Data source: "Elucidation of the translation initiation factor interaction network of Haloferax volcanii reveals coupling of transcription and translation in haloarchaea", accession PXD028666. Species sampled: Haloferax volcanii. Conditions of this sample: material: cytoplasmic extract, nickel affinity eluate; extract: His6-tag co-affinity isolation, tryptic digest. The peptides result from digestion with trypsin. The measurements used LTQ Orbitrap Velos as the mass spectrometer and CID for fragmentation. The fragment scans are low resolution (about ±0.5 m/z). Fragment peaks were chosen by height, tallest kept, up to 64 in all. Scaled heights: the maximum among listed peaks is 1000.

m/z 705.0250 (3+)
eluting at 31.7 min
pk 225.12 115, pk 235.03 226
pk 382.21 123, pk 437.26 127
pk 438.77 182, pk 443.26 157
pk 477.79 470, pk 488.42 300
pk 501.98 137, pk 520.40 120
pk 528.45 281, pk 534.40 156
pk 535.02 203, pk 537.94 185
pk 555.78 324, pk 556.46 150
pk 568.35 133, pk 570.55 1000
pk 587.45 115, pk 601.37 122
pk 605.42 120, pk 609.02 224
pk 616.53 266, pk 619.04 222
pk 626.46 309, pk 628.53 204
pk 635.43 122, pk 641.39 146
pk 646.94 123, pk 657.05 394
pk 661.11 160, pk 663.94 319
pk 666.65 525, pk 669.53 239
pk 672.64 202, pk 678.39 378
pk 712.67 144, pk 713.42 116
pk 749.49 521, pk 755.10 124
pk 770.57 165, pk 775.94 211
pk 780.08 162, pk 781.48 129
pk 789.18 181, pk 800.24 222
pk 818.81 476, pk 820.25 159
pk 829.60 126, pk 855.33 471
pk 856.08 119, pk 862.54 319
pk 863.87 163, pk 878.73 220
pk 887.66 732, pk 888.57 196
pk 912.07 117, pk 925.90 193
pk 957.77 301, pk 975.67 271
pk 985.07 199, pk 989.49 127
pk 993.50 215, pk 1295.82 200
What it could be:
1) M[Oxidation]SDKPHQNLAIIGHVDHGK | 99%
Mods: oxidation on M1
Formula: C90H145N29O28S
Calculated monoisotopic mass: 2112.0535 Da
Mass error: -0.1 ppm
Bonds covered: 9 of 18
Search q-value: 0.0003
Precursor neutral mass: 2112.053 Da
Labelled peaks: b2 at 235.03; b8^2+ at 477.79; y9^2+ at 488.42; b9^2+ at 534.40; b11^2+ at 626.46; y7 at 749.49; b14^2+ at 780.08; y15^2+ at 818.81; b15^2+ at 829.60; y8 at 862.54; y9 at 975.67